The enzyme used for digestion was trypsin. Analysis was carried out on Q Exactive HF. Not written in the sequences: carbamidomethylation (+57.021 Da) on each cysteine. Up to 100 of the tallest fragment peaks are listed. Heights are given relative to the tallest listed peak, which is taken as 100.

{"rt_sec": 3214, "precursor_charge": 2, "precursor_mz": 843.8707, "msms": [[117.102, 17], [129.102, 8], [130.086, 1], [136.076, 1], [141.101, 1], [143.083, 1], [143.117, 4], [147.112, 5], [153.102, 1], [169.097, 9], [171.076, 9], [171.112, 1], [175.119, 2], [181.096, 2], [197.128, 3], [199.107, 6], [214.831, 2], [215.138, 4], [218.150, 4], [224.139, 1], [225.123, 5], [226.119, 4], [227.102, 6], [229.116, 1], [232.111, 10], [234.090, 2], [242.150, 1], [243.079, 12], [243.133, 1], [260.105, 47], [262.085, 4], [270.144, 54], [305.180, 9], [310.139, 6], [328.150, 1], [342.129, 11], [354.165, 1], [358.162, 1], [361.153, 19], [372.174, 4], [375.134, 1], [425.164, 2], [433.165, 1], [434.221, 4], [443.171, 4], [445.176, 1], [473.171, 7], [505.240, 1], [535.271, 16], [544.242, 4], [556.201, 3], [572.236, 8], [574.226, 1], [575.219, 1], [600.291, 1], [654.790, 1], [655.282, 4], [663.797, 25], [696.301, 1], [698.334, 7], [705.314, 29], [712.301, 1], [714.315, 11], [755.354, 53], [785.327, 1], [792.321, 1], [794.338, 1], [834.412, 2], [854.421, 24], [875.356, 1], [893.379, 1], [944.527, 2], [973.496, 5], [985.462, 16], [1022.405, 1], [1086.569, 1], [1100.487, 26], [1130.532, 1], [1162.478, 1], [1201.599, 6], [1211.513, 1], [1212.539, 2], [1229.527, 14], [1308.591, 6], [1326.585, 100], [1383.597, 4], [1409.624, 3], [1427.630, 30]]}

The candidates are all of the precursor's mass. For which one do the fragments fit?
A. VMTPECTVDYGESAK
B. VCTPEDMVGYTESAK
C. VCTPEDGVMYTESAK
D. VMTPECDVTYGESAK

Candidate B. Matches (b and y ions) = 5 for A, 18 for B, 16 for C and 7 for D.

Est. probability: 0.99
Interpreted peaks: 147.11 [y1]; 218.15 [y2]; 305.18 [y3]; 434.22 [y4]; 535.27 [y5]; 698.33 [y6]; 755.35 [y7]; 854.42 [y8]; 985.46 [y9]; 1100.49 [y10]; 1229.53 [y11]; 1326.59 [y12]; 663.80 [y12++]; 1427.63 [y13]; 714.32 [y13++]; 794.34 [y14++]; 260.11 [b2]; 361.15 [b3]; 129.10 [y1-H2O]; 130.09 [y1-NH3]; 1211.51 [y11-H2O]; 654.79 [y12-H2O++]; 655.28 [y12-NH3++]; 1409.62 [y13-H2O]; 705.31 [y13-H2O++]; 785.33 [y14-H2O++]; 232.11 [a2]; 171.11 [internal TP-CO]; 181.10 [internal TP-H2O]; 199.11 [internal TP]; 227.10 [internal PE]; 234.09 [internal CT-CO]; 262.09 [internal CT]; 310.14 [internal TPE-H2O]; 328.15 [internal TPE]; 342.13 [internal PED]; 473.17 [internal PEDM]; 572.24 [internal PEDMV]; 136.08 [imm(Y)]